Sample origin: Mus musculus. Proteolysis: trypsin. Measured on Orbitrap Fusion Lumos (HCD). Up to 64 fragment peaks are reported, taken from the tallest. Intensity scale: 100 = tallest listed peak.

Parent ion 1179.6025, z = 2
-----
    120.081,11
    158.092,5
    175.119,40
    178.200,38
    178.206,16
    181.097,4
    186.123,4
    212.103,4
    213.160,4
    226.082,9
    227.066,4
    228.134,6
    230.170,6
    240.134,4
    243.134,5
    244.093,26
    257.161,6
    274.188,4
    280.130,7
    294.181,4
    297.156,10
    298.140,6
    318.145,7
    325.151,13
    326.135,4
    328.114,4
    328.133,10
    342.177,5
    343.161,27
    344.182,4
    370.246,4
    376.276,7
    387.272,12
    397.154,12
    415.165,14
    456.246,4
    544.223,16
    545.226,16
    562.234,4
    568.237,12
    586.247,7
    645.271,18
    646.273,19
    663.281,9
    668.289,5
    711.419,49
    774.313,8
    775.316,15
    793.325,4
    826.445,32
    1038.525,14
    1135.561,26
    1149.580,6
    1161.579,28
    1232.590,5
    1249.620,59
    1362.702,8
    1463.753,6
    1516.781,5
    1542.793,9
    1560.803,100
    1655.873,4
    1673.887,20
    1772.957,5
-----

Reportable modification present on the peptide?
None.

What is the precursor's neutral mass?
That works out to 2357.190 Da: (m/z − 1.00728) × 2.

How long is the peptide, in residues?
Its length is 20 residues.

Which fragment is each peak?
175.119 y1 | 711.419 y5 | 826.445 y6 | 1038.525 y8 | 1249.620 y10 | 1362.702 y11 | 1463.753 y12 | 1560.803 y13 | 1673.887 y14 | 1772.957 y15 | 244.093 b2 | 343.161 b3 | 586.247 b5 | 158.092 y1-17 | 1232.590 y10-17 | 1542.793 y13-18 | 1655.873 y14-18 | 226.082 b2-18 | 227.066 b2-17 | 325.151 b3-18 | 326.135 b3-17 | 568.237 b5-18 | 668.289 b6-17 | 212.103 int. PN | 213.160 int. VL | 228.134 int. VQ | 328.114 int. PDD | 342.177 int. NVQ | 456.246 int. QDVL | 120.081 imm(F)

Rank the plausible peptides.
* ENVQDVLPTLPNPDDYFLLR (99%)

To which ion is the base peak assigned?
The identity of the m/z 1560.803 peak is y13: the last 13 residues (PTLPNPDDYFLLR), charge 1+.

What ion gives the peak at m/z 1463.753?
The signal at m/z 1463.753 corresponds to y12, namely the last 12 residues (TLPNPDDYFLLR), charge 1+.